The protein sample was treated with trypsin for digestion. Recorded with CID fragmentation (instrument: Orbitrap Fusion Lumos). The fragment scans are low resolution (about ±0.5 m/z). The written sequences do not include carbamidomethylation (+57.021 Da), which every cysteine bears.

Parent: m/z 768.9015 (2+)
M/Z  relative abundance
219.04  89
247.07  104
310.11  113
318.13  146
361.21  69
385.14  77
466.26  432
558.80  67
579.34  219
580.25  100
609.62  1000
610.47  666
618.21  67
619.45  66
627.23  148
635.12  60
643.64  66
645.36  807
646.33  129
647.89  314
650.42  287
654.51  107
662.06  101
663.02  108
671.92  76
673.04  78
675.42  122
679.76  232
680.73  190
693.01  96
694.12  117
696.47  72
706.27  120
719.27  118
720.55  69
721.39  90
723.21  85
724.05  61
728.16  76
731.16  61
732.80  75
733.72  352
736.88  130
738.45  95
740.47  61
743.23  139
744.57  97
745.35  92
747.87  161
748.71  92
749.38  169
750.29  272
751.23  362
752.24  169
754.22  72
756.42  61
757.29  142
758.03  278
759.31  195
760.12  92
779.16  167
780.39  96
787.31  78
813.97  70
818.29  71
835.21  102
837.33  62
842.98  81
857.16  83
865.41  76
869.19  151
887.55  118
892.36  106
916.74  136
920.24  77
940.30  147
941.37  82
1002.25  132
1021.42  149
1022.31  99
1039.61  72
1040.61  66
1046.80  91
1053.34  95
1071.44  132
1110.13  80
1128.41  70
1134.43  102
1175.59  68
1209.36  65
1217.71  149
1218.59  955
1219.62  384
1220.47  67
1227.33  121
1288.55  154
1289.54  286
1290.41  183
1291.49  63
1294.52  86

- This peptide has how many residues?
  13 amino acid residues.

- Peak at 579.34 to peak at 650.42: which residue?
  The separation is 71.08, consistent with alanine (A) at residue mass 71.04.

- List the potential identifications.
  1. EICLELEALGVYK, 99%

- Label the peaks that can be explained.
  y2+ = 310.11 | b3-H2O+ = 385.14 | y4+ = 466.26 | y5+ = 579.34 | y5+ isotope = 580.25 | b5-H2O+ = 627.23 | b5+ = 645.36 | b5+ isotope = 646.33 | y11++ = 647.89 | y6+ = 650.42 | b6-H2O+ = 740.47 | b7+ = 887.55 | y8+ = 892.36 | y9+ = 1021.42 | y9+ isotope = 1022.31 | b9+ = 1071.44 | b10+ = 1128.41 | y10+ = 1134.43 | y11+ = 1294.52